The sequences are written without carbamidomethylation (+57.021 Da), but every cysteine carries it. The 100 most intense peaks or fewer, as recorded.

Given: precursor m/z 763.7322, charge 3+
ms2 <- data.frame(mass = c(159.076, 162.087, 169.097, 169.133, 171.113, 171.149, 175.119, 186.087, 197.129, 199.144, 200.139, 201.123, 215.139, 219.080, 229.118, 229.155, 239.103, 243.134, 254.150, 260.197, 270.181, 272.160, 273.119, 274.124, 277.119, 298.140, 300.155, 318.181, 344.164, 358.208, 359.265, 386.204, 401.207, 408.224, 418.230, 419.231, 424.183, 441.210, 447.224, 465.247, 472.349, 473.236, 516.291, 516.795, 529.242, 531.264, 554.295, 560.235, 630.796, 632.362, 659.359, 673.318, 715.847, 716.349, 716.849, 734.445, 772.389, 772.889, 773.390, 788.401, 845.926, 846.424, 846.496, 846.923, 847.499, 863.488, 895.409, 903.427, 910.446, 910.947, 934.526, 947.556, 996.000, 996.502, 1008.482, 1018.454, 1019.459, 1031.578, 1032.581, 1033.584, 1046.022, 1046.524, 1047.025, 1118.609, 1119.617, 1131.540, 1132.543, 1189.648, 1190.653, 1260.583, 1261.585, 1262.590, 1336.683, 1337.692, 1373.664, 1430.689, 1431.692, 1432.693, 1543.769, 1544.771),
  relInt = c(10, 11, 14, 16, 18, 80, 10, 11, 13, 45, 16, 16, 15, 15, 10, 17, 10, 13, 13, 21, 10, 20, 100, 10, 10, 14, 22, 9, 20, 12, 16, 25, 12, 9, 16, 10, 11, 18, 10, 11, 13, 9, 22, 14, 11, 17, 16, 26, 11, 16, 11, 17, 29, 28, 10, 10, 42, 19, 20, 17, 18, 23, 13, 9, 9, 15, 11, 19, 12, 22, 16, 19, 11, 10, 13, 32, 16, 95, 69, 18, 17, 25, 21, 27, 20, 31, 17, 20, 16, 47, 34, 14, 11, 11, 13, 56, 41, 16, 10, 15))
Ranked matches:
1. SGQISVGAGPVM[Oxidation]ASPAEFDIVIK, probability 0.99
Mass error: +1.1 ppm; Backbone bonds with an ion: 13 of 22; Measured neutral mass: 2288.175 Da; Stretches of unproven order: S1-Q3, V6-V11, F18-D19, I22-K23
Marked peaks:
y2	260.197
y3	359.265
y4	472.349
y6	734.445
y7	863.488
y8	934.526
y9	1031.578
y9++	516.291
y10	1118.609
y11	1189.648
y12	1336.683
b3	273.119
b4	386.204
b5	473.236
b6-H2O	554.295
a4	358.208
internal GAG	186.087
internal GPV	254.150
internal PAE	298.140
internal PVM[Oxidation]	344.164
internal PAEFD	560.235
internal PAEFDI	673.318
b3 13C	274.124
y9++ 13C	516.795
y9 13C	1032.581
y9 13C2	1033.584
y10 13C	1119.617
y11 13C	1190.653
y12 13C	1337.692

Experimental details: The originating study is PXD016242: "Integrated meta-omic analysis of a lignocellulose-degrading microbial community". Recorded for this sample: organism: SEM1b microbial consortium (Ruminiclostridium thermocellum, Coprothermobacter proteolyticus, Methanothermobacter thermautotrophicus and others); material: cells from culture; medium: spruce cellulose medium; time: 38 h. The proteins had been digested by trypsin. Fragmentation by HCD; spectra measured on Q Exactive.